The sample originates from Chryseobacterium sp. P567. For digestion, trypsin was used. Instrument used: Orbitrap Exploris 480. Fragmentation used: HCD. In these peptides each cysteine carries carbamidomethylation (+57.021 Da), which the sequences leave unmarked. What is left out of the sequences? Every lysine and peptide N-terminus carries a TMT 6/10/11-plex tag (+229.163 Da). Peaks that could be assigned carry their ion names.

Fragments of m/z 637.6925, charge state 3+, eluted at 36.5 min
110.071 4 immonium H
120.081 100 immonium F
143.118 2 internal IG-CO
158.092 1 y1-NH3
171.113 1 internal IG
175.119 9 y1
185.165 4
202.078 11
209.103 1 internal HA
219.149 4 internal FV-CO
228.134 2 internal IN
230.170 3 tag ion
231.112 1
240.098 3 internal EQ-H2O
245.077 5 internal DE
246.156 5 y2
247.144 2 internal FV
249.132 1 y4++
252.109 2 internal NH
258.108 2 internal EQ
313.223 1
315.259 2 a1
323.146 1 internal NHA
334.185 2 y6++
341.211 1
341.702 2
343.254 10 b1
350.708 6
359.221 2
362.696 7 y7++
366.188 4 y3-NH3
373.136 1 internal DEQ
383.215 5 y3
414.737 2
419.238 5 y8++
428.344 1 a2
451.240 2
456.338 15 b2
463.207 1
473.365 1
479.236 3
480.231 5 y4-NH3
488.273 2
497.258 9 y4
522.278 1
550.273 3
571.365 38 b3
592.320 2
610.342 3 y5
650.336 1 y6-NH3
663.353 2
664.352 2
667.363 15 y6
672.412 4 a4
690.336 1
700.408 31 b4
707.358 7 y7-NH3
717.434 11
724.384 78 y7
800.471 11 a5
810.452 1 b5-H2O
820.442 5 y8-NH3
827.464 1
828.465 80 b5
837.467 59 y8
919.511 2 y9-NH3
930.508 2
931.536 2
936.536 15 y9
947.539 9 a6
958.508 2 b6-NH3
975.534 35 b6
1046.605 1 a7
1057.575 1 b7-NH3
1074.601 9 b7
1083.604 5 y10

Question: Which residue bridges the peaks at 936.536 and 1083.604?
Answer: The separation is 147.068, consistent with phenylalanine (F) at residue mass 147.068.

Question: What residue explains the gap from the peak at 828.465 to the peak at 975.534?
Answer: The gap equals 147.069 and corresponds to phenylalanine (F), which has a residue mass of 147.068.

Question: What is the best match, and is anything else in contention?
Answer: LIDEQFVIGGINHAR
Conf.: confident
Competing matches: none close

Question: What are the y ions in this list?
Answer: y1, y2, y3, y4, y5, y6, y7, y8, y9 and y10.

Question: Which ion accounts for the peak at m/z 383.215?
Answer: The peak at m/z 383.215 is y3: the last 3 residues (HAR), charge 1+.